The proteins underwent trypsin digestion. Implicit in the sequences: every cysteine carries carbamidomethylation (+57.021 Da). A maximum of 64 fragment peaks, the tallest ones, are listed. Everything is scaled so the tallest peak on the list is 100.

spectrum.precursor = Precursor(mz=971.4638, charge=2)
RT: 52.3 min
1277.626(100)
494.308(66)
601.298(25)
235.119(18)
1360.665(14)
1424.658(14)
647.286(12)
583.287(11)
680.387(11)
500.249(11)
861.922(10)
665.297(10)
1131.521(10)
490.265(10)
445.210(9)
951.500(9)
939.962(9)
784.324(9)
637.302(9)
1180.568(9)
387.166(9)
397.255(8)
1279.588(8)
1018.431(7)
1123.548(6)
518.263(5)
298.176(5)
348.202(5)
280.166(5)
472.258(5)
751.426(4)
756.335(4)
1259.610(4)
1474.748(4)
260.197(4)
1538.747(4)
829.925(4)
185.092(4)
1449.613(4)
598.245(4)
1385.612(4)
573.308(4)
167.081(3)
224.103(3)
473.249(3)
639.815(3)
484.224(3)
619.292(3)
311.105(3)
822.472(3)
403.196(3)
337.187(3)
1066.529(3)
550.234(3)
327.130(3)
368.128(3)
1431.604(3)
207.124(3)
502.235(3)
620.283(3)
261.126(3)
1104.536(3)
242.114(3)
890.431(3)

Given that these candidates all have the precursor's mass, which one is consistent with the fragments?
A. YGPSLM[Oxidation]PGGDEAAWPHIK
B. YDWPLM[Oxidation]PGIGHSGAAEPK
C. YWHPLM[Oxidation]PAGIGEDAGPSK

Option A. Number of matched b and y ions: 14 for A, 0 for B and 0 for C.

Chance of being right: 0.99
Marked peaks:
int(PS-H2O) 167.08
int(PS) 185.09
int(PH-CO) 207.12
int(GPS-H2O) 224.10
int(PH) 235.12
int(GPS) 242.11
y2 260.20
int(LM[Oxidation]) 261.13
int(PSL-H2O) 280.17
int(PSL) 298.18
int(PGGD) 327.13
int(PHI) 348.20
b4-H2O 387.17
y3 397.26
int(PSLM[Oxidation]) 445.21
a5 490.27
y4 494.31
b5-H2O 500.25
b5 518.26
b6-CH4SO 601.30
a6 637.30
b6-H2O 647.29
b6 665.30
y5 680.39
y6 751.43
y7 822.47
y8 951.50
y9 1066.53
y10 1123.55
y11 1180.57
y12-H2O 1259.61
y12 1277.63
y13-CH4SO 1360.67
y13 1424.66